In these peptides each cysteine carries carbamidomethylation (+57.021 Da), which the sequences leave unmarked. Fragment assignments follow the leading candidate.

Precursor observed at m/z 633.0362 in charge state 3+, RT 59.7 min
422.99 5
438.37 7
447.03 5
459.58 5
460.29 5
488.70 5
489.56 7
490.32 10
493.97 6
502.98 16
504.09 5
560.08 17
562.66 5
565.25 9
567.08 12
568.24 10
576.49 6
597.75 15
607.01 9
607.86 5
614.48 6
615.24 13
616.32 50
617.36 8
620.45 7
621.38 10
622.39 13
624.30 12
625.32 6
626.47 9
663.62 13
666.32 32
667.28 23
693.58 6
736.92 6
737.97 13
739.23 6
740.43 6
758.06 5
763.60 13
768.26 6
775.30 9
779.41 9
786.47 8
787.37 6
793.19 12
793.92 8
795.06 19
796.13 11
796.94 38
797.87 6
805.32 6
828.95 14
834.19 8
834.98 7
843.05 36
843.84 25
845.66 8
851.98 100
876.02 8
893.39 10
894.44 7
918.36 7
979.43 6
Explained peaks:
565.25 y5
666.32 y6 +T
779.41 y7 +L
893.39 y8 +N
736.92 y15^2
843.05 y17^2 +LV
502.98 b11^2
560.08 b12^2 +N
616.32 b13^2 +L
737.97 b16^2 +TAA
876.02 b18^2 +LY
894.44 y8+i
Best match: VILVGHSAGGLNLTAALYK (confidence 99%)
Mods: none
Chemical formula: C87H145N23O24
Calculated monoisotopic mass: 1896.0833 Da
Error: +1.8 ppm
Share of listed intensity explained: 27%
Bonds covered: 8 of 18
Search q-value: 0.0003
Precursor neutral mass: 1896.087 Da
Residues whose order the peaks leave open: V1-I2, L3-V4, G5-L11, L17-Y18

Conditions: The peptides result from digestion with trypsin. Peptides were fragmented with CID. Fragment tolerance: 0.5 m/z.